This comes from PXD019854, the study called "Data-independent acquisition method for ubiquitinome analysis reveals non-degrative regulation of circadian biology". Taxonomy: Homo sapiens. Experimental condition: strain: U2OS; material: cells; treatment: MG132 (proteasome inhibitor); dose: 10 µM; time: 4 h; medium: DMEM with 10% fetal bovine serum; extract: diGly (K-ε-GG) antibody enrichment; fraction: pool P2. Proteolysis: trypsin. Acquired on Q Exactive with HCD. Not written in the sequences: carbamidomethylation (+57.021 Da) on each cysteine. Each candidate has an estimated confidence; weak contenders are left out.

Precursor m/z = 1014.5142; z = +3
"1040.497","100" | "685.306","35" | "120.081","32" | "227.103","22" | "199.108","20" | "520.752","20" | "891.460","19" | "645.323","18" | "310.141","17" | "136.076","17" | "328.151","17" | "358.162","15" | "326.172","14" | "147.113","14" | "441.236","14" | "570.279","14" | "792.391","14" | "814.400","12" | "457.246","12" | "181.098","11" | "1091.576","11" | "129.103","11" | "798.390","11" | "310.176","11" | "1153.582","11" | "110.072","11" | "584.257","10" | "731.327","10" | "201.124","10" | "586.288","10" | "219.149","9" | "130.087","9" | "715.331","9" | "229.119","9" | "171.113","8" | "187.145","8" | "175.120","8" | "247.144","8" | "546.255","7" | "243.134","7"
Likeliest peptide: SSEK(gg)VFVSLPTELEDLIPEVEEFYK
ID confidence: 99%
Mods: a diglycine remnant of ubiquitin on K4
Formula: C139H213N29O47
Calculated mass: 3040.5169 Da
Mass error: +1.3 ppm
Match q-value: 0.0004
Protein: Cullin-5 (CUL5, Q93034)
Taxon: Homo sapiens
Precursor neutral mass: 3040.521 Da
Fragment assignments:
1040.497,y8
685.306,internal-PTELED
120.081,imm F
227.103,internal-PE
199.108,internal-PT
520.752,y8^2+
891.460,b7
645.323,b5
310.141,internal-PTE-H2O
136.076,imm Y
328.151,internal-PTE
358.162,internal-LED
326.172,internal-PEV
147.113,y1
441.236,internal-LPTE
570.279,internal-PTELE
792.391,b6
814.400,y6
457.246,y3
181.098,internal-PT-H2O
1091.576,b9
129.103,y1-H2O
310.176,y2
1153.582,y9
584.257,internal-PEVEE
731.327,internal-PEVEEF
201.124,internal-SL
586.288,y4
219.149,internal-VF-CO
130.087,y1-NH3
715.331,y5
229.119,internal-DL
171.113,internal-PT-CO
247.144,internal-VF
546.255,b4
243.134,internal-EL